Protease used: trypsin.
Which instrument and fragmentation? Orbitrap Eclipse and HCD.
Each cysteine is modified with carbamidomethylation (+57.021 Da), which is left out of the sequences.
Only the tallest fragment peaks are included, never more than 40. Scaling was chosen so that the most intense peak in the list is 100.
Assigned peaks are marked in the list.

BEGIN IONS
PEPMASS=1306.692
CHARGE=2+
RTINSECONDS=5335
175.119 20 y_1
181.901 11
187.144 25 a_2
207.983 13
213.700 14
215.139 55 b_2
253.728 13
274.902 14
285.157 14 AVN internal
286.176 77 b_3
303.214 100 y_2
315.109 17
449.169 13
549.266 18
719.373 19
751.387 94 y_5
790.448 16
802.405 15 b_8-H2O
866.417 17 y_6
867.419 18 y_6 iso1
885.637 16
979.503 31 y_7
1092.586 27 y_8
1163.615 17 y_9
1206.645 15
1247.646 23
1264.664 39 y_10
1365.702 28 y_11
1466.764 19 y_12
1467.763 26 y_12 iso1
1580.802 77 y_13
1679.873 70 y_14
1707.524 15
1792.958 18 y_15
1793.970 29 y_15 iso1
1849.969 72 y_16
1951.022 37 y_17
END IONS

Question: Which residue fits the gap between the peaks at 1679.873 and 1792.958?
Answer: The peaks are 113.085 apart, matching leucine or isoleucine (L/I) with residue mass 113.084.

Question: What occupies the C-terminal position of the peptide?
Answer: Residue: arginine (R).

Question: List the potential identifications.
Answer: TIAVNYTGLVNTTTAILDFWDKR [secure]

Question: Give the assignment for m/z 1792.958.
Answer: Peak at m/z 1792.958, assigned y_15: the last 15 residues (LVNTTTAILDFWDKR), charge 1+.

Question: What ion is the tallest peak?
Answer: That peak, m/z 303.214, is y_2: the last 2 residues (KR), charge 1+.

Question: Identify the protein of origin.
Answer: Alcohol dehydrogenase (Adh, P00334), residues 105 to 127 (shared; other genes: 1).

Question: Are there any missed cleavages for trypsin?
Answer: 1, located after K22.